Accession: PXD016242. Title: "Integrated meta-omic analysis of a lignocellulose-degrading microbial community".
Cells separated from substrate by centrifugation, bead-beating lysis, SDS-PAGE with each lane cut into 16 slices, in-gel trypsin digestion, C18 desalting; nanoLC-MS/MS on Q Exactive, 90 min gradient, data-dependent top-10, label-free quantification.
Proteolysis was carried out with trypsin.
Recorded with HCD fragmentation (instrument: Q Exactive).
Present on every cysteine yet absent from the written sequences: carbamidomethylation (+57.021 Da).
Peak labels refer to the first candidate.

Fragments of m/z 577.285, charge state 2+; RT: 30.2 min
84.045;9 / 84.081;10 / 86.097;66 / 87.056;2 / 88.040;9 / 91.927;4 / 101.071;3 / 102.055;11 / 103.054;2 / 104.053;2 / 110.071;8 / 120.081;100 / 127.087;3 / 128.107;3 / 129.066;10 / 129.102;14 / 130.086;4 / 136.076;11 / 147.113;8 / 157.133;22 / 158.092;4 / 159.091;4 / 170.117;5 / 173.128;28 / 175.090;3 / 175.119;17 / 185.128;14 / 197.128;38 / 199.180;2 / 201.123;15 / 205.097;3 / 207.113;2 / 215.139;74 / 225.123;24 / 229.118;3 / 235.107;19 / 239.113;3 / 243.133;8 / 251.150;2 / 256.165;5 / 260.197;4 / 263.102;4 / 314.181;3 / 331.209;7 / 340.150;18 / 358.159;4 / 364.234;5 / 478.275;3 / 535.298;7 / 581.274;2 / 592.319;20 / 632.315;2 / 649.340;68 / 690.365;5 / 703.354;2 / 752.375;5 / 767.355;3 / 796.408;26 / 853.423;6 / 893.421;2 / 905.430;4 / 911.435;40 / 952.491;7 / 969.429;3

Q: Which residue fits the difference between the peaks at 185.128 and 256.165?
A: A difference of 71.037 is observed; it matches alanine (A), residue mass 71.037.

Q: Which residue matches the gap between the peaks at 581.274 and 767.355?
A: Here the gap is 186.081, a match for tryptophan (W) with its residue mass of 186.079.

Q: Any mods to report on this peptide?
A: Modified: yes (oxidation on M6).

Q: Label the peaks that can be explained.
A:
147.113	y1
581.274	y4
767.355	y5
969.429	y7
185.128	b2
256.165	b3
129.102	y1-H2O
130.086	y1-NH3
703.354	y5-CH4SO
905.430	y7-CH4SO
157.133	a2
84.081	K-NH3 immonium
86.097	L/I immonium
104.053	M immonium
159.091	W immonium

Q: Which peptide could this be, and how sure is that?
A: ALAMWM(ox)TWK
P(correct): 0.90

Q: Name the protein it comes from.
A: Glutamate dehydrogenase (gdhA, L7VIT7, Thermoclostridium stercorarium), residues 87 to 95.

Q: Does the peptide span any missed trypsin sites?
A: No missed cleavages.

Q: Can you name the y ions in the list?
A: y1, y4, y5 and y7.

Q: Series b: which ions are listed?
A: b2 and b3.